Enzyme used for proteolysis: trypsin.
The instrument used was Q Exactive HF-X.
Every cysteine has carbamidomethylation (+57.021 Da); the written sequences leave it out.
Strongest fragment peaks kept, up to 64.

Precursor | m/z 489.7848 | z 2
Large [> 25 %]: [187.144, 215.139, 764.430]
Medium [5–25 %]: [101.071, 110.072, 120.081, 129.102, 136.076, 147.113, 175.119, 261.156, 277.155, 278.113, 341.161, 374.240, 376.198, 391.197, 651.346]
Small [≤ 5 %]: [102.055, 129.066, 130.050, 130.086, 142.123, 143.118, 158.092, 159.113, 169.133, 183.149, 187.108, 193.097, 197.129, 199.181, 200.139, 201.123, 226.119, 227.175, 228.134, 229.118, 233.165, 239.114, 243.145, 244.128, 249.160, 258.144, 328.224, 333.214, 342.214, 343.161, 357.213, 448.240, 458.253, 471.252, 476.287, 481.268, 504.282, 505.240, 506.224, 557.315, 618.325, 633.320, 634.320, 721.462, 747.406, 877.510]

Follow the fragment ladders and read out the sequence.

The precursor has m/z 489.7848 and charge 2+, which gives a neutral mass of 977.555 Da.

y series, C-terminal end first, starting from the mass of water plus a proton (19.018):
y1 147.113: +128.095 = K
y2 261.156: +114.043 = N
y3 374.240: +113.084 = L/I
y5 651.346: +277.106 = a gap that may be N + Y (this step gives no order)
y6 764.430: +113.084 = L/I
y7 877.510: +113.080 = L/I
From the final y ion to the full peptide (MH+): 101.05 = T

The b ladder begins at 1.007 (a proton) and is read from the N-terminus:
b2 215.139: +214.132 = a gap that may be L/I + T (this step gives no order)
b3 328.224: +113.085 = L/I

Result: TLL[gap 277.106]LNK, incomplete where a mass is shown. Mass does not tell L from I, so L stands for either.

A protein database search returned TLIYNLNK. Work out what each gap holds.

Gap 277.106 -> YN (277.106)
Calculated mass 977.555 Da; observed 977.555 Da.

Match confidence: 0.99
Assignments:
129.102	y1-H2O
130.086	y1-NH3
136.076	imm. Y
147.113	y1
187.144	a2
197.129	b2-H2O
199.181	int(LI-CO)
200.139	int(NL-CO)
215.139	b2
227.175	int(LI)
228.134	int(NL)
243.145	y2-H2O
244.128	y2-NH3
249.160	int(IY-CO)
261.156	y2
277.155	int(IY)
278.113	int(YN)
328.224	b3
357.213	y3-NH3
374.240	y3
391.197	int(IYN)
471.252	y4-NH3
481.268	precursor-NH3^2
504.282	int(LIYN)
505.240	int(YNLN)
634.320	y5-NH3
651.346	y5
747.406	y6-NH3
764.430	y6
877.510	y7